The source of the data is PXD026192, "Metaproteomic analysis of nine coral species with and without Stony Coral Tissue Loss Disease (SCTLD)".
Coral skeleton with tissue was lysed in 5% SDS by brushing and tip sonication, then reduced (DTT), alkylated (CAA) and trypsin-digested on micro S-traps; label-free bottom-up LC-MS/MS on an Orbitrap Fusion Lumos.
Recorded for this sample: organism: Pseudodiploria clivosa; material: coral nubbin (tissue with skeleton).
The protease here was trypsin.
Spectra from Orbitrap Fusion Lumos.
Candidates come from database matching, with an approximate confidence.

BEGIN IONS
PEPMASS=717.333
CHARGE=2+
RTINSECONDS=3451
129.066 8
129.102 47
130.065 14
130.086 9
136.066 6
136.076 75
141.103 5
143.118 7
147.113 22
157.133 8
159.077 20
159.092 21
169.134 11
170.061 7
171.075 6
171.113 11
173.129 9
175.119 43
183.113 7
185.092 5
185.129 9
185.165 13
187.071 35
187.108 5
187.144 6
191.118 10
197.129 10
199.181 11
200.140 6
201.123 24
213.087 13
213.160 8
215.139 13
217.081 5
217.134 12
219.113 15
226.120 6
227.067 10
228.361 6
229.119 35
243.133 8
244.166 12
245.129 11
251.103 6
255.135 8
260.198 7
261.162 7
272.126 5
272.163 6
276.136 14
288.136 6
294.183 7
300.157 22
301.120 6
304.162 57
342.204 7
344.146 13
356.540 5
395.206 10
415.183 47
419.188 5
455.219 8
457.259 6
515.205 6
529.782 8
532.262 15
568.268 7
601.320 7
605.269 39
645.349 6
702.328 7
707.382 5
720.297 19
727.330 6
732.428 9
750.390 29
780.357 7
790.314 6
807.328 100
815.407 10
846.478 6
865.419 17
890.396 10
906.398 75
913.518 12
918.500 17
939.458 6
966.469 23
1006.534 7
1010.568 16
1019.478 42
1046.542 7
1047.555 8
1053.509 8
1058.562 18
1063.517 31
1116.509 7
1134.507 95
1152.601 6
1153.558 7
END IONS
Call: DAIDLVSDWDER (prob. 99%)
Elemental formula: C61H92N16O24 | Theoretical neutral mass: 1432.6470 Da | Share of listed intensity explained: 47% | Backbone bonds with an ion: 10 of 11 | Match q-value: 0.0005
Marked peaks: 157.133 int. AI-CO | 159.077 a2 | 159.092 imm. W | 175.119 y1 | 185.129 int. AI | 185.165 int. LV-CO | 187.071 b2 | 187.108 int. VS | 201.123 int. ID-CO | 213.160 int. LV | 229.119 int. ID | 272.163 a3 | 300.157 b3 | 304.162 y2 | 342.204 int. IDL | 415.183 b4 | 419.188 y3 | 605.269 y4 | 720.297 y5 | 807.328 y6 | 906.398 y7 | 1019.478 y8 | 1134.507 y9